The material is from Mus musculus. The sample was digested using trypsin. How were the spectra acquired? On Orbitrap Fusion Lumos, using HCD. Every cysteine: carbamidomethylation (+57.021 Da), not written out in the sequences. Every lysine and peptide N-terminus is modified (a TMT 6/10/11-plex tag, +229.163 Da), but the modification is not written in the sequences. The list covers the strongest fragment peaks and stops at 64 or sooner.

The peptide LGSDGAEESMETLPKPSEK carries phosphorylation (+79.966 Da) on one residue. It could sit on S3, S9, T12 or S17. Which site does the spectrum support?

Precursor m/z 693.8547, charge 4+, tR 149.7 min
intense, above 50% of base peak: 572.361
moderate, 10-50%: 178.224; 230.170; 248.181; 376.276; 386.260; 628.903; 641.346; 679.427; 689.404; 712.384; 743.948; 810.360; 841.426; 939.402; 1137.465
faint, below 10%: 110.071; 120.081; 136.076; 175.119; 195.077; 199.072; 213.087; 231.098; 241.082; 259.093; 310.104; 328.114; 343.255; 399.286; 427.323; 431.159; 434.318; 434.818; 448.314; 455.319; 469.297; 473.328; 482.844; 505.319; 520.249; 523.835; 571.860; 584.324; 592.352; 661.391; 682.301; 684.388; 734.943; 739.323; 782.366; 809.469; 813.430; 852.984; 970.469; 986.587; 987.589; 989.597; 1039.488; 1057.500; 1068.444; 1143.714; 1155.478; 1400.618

Ion evidence (b5 at 739.323, b6 at 810.360 and b7 at 939.402) fits S3, not S9. y9^2+ at 743.948, b6 at 810.360 and b7 at 939.402 can be matched with the modification on S3, but not with it on T12. Looking at y6^2+ at 572.361, y4 at 689.404 and b7 at 939.402, the match is with S3, not with S17. The modification is on S3: LGS[Phospho]DGAEESMETLPKPSEK.

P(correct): 99%
Annotation:
y6^2+	572.36
y4	689.40
cleaved tag	230.17
b9-H2O	1137.47
b5-H3PO4	641.35
b7	939.40
y9^2+	743.95
b6-H3PO4	712.38
b6	810.36
y1	376.28
b7-H3PO4	841.43
y8^2+	679.43
y7^2+	628.90
b5	739.32
y6	1143.71
int. PK	455.32
b8	1068.44
y5^2+	523.84
b4-H3PO4	584.32
b8-H3PO4	970.47
y9-H2O^2+	734.94
b9-H3PO4	1057.50
y10^2+	809.47
y11^2+	852.98
b3-H3PO4	469.30
int. ET-H2O	213.09
y3	592.35
b4	682.30
int. EE-H2O	241.08
a6	782.37
int. EE	259.09
b1	343.26
b9	1155.48
int. PK-CO	427.32
y2	505.32
int. ET	231.10